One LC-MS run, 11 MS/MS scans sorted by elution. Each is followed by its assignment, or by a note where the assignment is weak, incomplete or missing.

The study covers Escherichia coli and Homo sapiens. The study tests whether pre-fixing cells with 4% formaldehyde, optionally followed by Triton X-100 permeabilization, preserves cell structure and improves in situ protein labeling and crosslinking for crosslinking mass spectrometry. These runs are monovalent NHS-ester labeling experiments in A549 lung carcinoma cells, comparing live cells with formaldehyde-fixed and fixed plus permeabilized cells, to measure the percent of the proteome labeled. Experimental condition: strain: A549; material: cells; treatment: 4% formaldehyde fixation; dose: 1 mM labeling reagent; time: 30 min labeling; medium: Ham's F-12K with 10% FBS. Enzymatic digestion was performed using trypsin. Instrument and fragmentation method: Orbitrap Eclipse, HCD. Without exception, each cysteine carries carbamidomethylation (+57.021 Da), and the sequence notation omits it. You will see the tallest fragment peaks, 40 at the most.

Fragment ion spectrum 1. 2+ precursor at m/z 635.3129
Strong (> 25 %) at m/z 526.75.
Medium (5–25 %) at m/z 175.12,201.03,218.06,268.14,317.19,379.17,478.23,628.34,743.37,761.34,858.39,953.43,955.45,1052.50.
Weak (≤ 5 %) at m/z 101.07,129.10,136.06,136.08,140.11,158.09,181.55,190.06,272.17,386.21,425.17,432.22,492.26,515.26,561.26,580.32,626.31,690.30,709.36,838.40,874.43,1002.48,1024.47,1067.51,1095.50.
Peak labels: y1 +R (175.12), y3 +AA (317.19), y4 +D (432.22), y5 +E (561.26), y6 +E (690.30), y7 +A (761.34), y8 +L (874.43), y9 +Q (1002.48), b2 +[Gln->pyro-Glu]-QR (268.14), b5 +QLA (580.32), b6 +E (709.36), b7 +E (838.40), b8 +D (953.43), b9 +A (1024.47), b10 +A (1095.50), y1-NH3 (158.09), b3-NH3 (379.17), b4-NH3 (492.26), a10 (1067.51), precursor-H2O 2+ (626.31), imm. Q (101.07)
ID: [Gln->pyro-Glu]-QRQLAEEDAAR
Conf.: 0.99

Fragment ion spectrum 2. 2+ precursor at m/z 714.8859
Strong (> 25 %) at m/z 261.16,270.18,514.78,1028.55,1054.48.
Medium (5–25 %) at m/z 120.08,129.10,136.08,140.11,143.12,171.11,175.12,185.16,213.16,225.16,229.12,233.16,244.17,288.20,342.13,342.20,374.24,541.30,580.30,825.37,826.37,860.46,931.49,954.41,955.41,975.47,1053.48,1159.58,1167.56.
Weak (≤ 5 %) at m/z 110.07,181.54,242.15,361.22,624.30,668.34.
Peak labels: y1 +R (175.12), y3 +SV (361.22), y8 (860.46), y9 +A (931.49), y10 +P (1028.55), y10 2+ (514.78), y11 +M (1159.58), y11 2+ (580.30), b2 +VA (171.11), b3 +V (270.18), a2 (143.12)
ID: VAVMPAGSQQVSVR
Conf.: 0.99
Likely co-fragmented peptide: LFIVESNSSSSTR (2+, m/z 713.86): b2 (261.16), b3 (374.24), y6 (624.30), y8 (825.37), y9 (954.41), y10 (1053.48)

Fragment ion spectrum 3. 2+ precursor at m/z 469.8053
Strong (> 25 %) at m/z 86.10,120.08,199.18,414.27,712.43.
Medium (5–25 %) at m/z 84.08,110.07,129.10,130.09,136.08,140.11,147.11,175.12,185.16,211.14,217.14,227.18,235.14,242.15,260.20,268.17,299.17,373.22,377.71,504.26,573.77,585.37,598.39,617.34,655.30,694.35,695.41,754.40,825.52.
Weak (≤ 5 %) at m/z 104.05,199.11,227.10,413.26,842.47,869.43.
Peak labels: y1 +K (147.11), y2 +I (260.20), y6 (598.39), y7 +N (712.43), y8 +L (825.52), y8 2+ (413.26), b2 +LL (227.18), y1-H2O (129.10), y1-NH3 (130.09), y7-NH3 (695.41), a2 (199.18), int. VAP (268.17), imm. K-NH3 (84.08), imm. L/I (86.10)
ID: LLNVAPAIK
Conf.: 0.75
Alternative assignments: something unlisted (0.25)

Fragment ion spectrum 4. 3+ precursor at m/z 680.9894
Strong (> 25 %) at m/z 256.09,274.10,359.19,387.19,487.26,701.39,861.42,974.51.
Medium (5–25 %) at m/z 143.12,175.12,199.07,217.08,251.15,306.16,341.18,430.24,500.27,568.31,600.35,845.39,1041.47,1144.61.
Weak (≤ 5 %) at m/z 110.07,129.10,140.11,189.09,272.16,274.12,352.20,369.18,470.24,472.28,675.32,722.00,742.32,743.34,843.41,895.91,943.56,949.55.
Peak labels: y1 +R (175.12), y2 +M (306.16), y6 (742.32), y9 +GEL (1041.47), y14 2+ (845.39), y15 2+ +T (895.91), b2 +IH (251.15), b3 +T (352.20), precursor-NH3 3+ (675.32), imm. H (110.07)
ID: IHTPMEYKGELASYDMR
Conf.: 0.90

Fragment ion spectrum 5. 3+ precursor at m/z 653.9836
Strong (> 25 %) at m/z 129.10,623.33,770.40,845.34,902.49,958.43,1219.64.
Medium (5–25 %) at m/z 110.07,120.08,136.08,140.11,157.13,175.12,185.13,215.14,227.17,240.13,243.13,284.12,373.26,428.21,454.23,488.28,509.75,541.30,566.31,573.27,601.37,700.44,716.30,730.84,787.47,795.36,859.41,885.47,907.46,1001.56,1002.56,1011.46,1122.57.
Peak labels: y1 +R (175.12), y4 +PFF (566.31), y5 +G (623.33), y6 +F (770.40), y7 +H (907.46), y7 2+ (454.23), y11 2+ (730.84), y12 2+ +E (795.36), y13 2+ +K (859.41), y13 3+ (573.27), b2 +LE (243.13), y8-NH3 2+ (509.75), a2 (215.14), imm. H (110.07), imm. F (120.08), imm. Y (136.08)
ID: LEKEYFDQHFGPFFR
Conf.: 0.99
Likely co-fragmented peptide: GHYTEGAELVDSVLDVVR (3+, m/z 653.67): y3 (373.26), y4 (488.28), y5 (601.37), y6 (700.44), b7 (716.30), y7 (787.47), b8 (845.34), y8 (902.49), b9 (958.43), y9 (1001.56)

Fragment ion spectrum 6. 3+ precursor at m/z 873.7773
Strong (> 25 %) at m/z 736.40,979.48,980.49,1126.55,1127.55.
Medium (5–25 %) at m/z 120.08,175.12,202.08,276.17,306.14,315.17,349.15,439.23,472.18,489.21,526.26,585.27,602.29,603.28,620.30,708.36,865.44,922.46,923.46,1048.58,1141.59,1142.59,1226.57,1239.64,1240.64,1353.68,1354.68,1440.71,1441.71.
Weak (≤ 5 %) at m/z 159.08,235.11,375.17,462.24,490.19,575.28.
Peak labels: y6 (708.36), y10 2+ (585.27), y11 +G (1226.57), b10 (1048.58), b3-H2O 2+ (175.12), imm. F (120.08)
ID: LRPAAAPLEELTMGTSCLPDTFTK
Conf.: 0.60
Alternative assignments: something unlisted (0.40)
Likely co-fragmented peptide: SAFSNLFGGEPLSYTR (2+, m/z 873.43): b2 (159.08), y2 (276.17), b3 (306.14), y3 (439.23), y4 (526.26), b6 (620.30), y6 (736.40), y8 (922.46), y9 (979.48), y10 (1126.55), y11 (1239.64), y12 (1353.68), y13 (1440.71)

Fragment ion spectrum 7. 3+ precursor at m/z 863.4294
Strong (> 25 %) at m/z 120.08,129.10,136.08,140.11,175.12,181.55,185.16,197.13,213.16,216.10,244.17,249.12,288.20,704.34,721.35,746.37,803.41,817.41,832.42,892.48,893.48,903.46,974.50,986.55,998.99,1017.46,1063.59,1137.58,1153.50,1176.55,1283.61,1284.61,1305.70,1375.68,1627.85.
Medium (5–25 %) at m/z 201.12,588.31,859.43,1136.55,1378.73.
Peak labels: y1 +R (175.12), y2 +L (288.20), y8 (832.42), y9 +A (903.46), y10 +A (974.50), b13 (1176.55), b16 +AAG (1375.68), int. GGT (216.10), imm. F (120.08)
ID: FSLFGLGGEPGGGAAGPAAAADGGTVDLR
Conf.: 0.90

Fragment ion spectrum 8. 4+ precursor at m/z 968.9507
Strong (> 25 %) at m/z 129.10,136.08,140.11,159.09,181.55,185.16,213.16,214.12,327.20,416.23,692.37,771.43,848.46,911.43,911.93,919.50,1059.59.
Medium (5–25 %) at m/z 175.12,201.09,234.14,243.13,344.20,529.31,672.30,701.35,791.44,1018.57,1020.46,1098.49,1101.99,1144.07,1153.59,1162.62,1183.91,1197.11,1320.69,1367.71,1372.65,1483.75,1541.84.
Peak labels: y2 +KS (234.14), y15 2+ (911.43), b2 +VL (213.16), b3 +M (344.20), b6 +VEE (701.35), b12 (1372.65), a2 (185.16), int. PSMNLE (672.30), imm. Y (136.08), imm. W (159.09), y15 2+ isotope (911.93)
ID: VLMVEEPSMNLEWLYGCPPPYHTFEEPVYMKS
Conf.: 0.60
Alternative assignments: something unlisted (0.40)
Likely co-fragmented peptide: EALEAESAWCYLYGTGSVAGVYLPGSR (3+, m/z 969.46): y1 (175.12), b2 (201.09), y4 (416.23), y5 (529.31), y6 (692.37), y7 (791.44), y8 (848.46), y9 (919.50), y10 (1018.57), y12 (1162.62), y14 (1320.69), y15 (1483.75)

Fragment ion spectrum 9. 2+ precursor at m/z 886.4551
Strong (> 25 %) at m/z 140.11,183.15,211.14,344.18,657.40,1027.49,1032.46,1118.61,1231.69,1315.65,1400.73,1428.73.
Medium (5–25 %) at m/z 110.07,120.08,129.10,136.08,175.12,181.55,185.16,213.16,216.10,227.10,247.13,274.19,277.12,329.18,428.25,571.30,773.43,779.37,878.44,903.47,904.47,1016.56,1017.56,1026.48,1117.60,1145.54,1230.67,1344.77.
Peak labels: y2 +ID (247.13), y3 +P (344.18), b4 (571.30), b8 (1032.46), b9 +L (1145.54), b11 +LG (1315.65), b12 +L (1428.73), a12 (1400.73)
ID: RLWDVSCDLLGLPID
Conf.: 0.90

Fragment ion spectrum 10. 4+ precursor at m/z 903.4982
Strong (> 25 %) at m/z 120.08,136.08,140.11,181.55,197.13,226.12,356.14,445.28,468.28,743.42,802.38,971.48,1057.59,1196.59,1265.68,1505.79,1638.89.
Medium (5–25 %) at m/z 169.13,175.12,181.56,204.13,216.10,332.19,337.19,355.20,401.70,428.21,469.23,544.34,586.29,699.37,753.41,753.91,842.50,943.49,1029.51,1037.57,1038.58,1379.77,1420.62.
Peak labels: y2 +GK (204.13), y3 +Q (332.19), y4 +L (445.28), y5 +V (544.34), y8 +AQV (842.50), y10 +SQ (1057.59), y15 (1638.89), b6 (586.29), b7 +L (699.37), b10 +GSQ (971.48), b12 +PQ (1196.59), b15 +PVI (1505.79), b15 2+ (753.41), a10 (943.49), int. PASV (355.20), int. PEE (356.14), int. PASVI (468.28), int. IPEE (469.23), b15 2+ isotope (753.91)
ID: DRGSGLLGSQPQPVIPASVIPEELISQAQVVLQGK
Conf.: 0.90

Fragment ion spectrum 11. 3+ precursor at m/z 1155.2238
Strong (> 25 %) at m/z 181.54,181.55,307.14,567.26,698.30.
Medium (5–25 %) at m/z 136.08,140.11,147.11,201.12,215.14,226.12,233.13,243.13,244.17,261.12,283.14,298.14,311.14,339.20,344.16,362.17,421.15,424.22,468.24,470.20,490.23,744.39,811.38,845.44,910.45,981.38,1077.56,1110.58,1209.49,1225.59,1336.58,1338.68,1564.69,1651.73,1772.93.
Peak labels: y1 +K (147.11), y2 +C (307.14), y3 +Y (470.20), y4 +P (567.26), y5 +M (698.30), y6 +L (811.38), y7 +V (910.45), y9 +SL (1110.58), y10 +D (1225.59), y11 +I (1338.68), b2 +LE (243.13), b6 (744.39), b7 +T (845.44), b12 (1336.58), b14 +VE (1564.69), b15 +S (1651.73), a2 (215.14), int. SL (201.12), int. PQ (226.12), int. PY-CO (233.13), int. PY (261.12), int. LPQ (339.20), int. PYT-H2O (344.16), int. PYT (362.17), int. PYC (421.15), int. ELPQ (468.24), int. PQYT (490.23), imm. Y (136.08)
ID: LELPQYTSSDSDVESPYTLIDSLVLMPYCK
Conf.: 0.99